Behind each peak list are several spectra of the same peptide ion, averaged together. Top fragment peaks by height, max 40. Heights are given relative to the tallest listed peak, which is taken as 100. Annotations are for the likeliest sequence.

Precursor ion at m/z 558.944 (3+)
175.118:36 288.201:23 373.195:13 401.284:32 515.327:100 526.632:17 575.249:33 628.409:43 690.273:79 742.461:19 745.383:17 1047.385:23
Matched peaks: 175.118 y1 | 288.201 y2 | 401.284 y3 | 515.327 y4 | 628.409 y5 | 373.195 b2 | 575.249 b4 | 690.273 b5
Proposed peptides:
1) (+144.10)-NNSDDENNLNLLR 0.99
Formula: C64[13C]3H111N22[15N]O27
Calculated mass: 1673.8091 Da
Residues the ladder does not order: N1-N2, S3-D4, E6-N8

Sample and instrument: The sample was prepared from Plasmodium falciparum. Which fragmentation method? HCD.